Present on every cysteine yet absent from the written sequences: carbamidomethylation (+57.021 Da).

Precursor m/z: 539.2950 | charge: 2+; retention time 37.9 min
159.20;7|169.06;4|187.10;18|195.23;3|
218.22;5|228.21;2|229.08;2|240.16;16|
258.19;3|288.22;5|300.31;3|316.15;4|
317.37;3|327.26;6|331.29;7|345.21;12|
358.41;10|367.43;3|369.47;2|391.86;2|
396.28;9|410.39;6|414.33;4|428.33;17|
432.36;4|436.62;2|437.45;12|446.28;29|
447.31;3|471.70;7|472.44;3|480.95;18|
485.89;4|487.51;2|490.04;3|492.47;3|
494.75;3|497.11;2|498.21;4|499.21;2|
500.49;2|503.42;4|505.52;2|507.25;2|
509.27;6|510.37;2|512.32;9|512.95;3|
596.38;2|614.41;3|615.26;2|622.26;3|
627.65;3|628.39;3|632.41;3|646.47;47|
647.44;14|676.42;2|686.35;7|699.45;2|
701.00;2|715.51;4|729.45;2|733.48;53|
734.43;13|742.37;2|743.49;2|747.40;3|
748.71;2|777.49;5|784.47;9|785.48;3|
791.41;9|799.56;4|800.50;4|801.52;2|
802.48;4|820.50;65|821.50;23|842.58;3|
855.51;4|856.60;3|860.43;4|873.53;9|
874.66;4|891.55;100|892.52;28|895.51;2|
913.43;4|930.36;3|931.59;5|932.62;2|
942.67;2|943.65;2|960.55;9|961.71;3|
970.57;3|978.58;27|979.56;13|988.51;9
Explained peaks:
| m/z | ion |
|---|---|
| 218.22 | y2 |
| 331.29 | y3 |
| 446.28 | y4 |
| 646.47 | y6 |
| 733.48 | y7 |
| 820.50 | y8 |
| 891.55 | y9 |
| 978.58 | y10 |
| 187.10 | b2 |
| 258.19 | b3 |
| 345.21 | b4 |
| 432.36 | b5 |
| 632.41 | b7 |
| 747.40 | b8 |
| 860.43 | b9 |
| 931.59 | b10 |
| 428.33 | y4-H2O |
| 628.39 | y6-H2O |
| 715.51 | y7-H2O |
| 358.41 | y7-H2O^2 |
| 802.48 | y8-H2O |
| 873.53 | y9-H2O |
| 437.45 | y9-H2O^2 |
| 960.55 | y10-H2O |
| 480.95 | y10-H2O^2 |
| 169.06 | b2-H2O |
| 240.16 | b3-H2O |
| 327.26 | b4-H2O |
| 414.33 | b5-H2O |
| 614.41 | b7-H2O |
| 729.45 | b8-H2O |
| 913.43 | b10-H2O |
| 159.20 | a2 |
| 447.31 | y4+i |
| 647.44 | y6+i |
| 734.43 | y7+i |
| 821.50 | y8+i |
| 874.66 | y9-H2O+i |
| 892.52 | y9+i |
| 932.62 | b10+i |
| 961.71 | y10-H2O+i |
| 979.56 | y10+i |
Sequences that fit:
  VSASSLSDIAK, 0.99
Monoisotopic mass: 1076.5714 Da
Bonds covered: 9 of 10
Residues the ladder does not order: L6-S7

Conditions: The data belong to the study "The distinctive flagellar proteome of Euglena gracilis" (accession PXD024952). Source organism: Euglena gracilis. Cleavage enzyme: trypsin. Instrument used: LTQ Orbitrap Velos. Fragmentation used: CID. MS2 resolution: low (0.5 m/z tolerance).